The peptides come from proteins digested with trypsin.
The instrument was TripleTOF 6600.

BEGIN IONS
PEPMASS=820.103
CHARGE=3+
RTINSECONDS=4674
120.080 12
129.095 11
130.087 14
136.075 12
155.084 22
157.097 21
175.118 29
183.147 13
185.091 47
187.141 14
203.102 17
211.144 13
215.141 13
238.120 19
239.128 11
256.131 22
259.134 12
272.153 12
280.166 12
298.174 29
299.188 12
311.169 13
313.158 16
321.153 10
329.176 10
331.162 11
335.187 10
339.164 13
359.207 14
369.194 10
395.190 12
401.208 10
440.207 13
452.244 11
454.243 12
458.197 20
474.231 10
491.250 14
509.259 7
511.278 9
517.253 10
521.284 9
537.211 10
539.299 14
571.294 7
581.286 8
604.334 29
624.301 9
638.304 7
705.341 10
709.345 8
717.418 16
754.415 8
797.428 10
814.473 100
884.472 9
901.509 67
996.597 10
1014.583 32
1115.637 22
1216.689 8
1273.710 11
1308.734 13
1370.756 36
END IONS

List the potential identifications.
#1 TTITTAGVDDLPGTTLSPILNTTR, probability 0.99

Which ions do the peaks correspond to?
  175.12 y1
  491.25 y4
  604.33 y5
  717.42 y6
  814.47 y7
  901.51 y8
  1014.58 y9
  1115.64 y10
  1216.69 y11
  1273.71 y12
  1370.76 y13
  203.10 b2
  259.13 y2-17
  359.21 y3-18
  474.23 y4-17
  884.47 y8-17
  996.60 y9-18
  185.09 b2-18
  298.17 b3-18
  157.10 int GV
  183.15 int LP-28
  211.14 int LP